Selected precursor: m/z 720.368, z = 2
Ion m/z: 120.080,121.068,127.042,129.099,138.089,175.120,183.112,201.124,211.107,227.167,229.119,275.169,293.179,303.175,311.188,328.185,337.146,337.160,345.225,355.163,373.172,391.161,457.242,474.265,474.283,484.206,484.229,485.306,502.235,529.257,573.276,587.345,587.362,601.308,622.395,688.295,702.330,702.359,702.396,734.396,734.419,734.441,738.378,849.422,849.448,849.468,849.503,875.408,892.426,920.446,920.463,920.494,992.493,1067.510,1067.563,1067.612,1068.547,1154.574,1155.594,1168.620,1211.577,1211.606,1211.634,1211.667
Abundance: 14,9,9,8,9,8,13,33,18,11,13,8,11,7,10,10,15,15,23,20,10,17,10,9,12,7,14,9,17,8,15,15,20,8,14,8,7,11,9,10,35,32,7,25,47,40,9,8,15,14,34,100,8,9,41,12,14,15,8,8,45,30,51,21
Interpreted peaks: 175.120 (y1 +R) | 345.225 (y3 +GL) | 474.265 (y4 +E) | 587.345 (y5 +L) | 734.419 (y6 +F) | 849.448 (y7 +D) | 920.494 (y8 +A) | 1067.563 (y9 +F) | 1154.574 (y10 +S) | 1211.606 (y11 +G) | 229.119 (b2 +EV) | 373.172 (b4 +GS) | 457.242 (y4-NH3) | 211.107 (b2-H2O) | 355.163 (b4-H2O) | 502.235 (b5-H2O) | 573.276 (b6-H2O) | 688.295 (b7-H2O) | 201.124 (a2) | 120.080 (imm. F)
Likeliest peptide: EVGSFADFLEGLR
Conf.: 0.99
Lower-ranked matches: none close
Modifications: none; Formula: C65H98N16O21; Bonds covered: 10 of 12; Taxon: Strongyloides stercoralis

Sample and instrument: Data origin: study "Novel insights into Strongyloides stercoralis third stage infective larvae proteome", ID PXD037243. The sample was sourced from Strongyloides stercoralis. Sample details: material: infective third-stage larvae (iL3); time: 3 days agar plate culture; extract: RapiGest SF in TEAB lysate, tryptic digest. Proteins were proteolysed with trypsin. Tandem mass spectra were obtained on TripleTOF 5600.